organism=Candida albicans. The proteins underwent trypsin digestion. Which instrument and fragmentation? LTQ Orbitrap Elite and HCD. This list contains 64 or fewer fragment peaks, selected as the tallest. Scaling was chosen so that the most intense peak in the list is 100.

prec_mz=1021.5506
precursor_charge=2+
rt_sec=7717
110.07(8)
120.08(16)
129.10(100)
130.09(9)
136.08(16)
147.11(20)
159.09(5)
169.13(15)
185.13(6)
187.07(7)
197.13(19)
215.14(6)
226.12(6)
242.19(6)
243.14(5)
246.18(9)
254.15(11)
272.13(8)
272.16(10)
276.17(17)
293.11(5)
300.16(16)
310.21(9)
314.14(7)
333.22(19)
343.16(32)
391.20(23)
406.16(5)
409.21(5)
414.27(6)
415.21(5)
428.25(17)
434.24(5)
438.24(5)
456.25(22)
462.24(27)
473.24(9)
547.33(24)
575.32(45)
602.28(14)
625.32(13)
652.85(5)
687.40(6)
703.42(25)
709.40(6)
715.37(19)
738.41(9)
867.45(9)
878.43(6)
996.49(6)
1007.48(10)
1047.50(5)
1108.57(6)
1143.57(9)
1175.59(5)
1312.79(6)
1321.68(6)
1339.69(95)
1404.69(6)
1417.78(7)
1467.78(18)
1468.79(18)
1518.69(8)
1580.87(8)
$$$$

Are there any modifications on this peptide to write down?
No modification to report.

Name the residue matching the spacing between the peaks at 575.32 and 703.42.
Measured gap 128.10 versus residue mass 128.09: a match to lysine (K).

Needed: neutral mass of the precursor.
2041.087 Da, obtained as 2 × (m/z − 1.00728).

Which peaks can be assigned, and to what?
y1 at 147.11, y2 at 246.18, y3 at 333.22, y5 at 625.32, y6 at 738.41, y7 at 867.45, y8 at 996.49, y9 at 1143.57, y11 at 1339.69, y12 at 1467.78, b2 at 276.17, b3 at 391.20, b4 at 462.24, b5 at 575.32, b6 at 703.42, b11(2+) at 652.85, b12 at 1417.78, b12(2+) at 709.40, y1-18 at 129.10, y1-17 at 130.09, y11-18 at 1321.68, a4 at 434.24, a5 at 547.33, int(PV-28) at 169.13, int(AL) at 185.13, int(DA) at 187.07, int(PV) at 197.13, int(EL-28) at 215.14, int(LK) at 242.19, int(EL) at 243.14, int(YE) at 293.11, int(DAL) at 300.16, int(FEE) at 406.16, int(KDAL) at 428.25, int(PVFE) at 473.24, int(PVFEE) at 602.28, int(PVFEEL) at 715.37, imm F at 120.08, imm Y at 136.08, y12+i at 1468.79

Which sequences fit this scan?
FKDALKPVFEELYESVK
Confidence: 99%

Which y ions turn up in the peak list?
y1, y2, y3, y5, y6, y7, y8, y9, y11 and y12.

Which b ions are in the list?
b2, b3, b4, b5, b6, b11 and b12.

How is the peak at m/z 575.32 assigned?
m/z 575.32 corresponds to b5, i.e. the first 5 residues (FKDAL), charge 1+.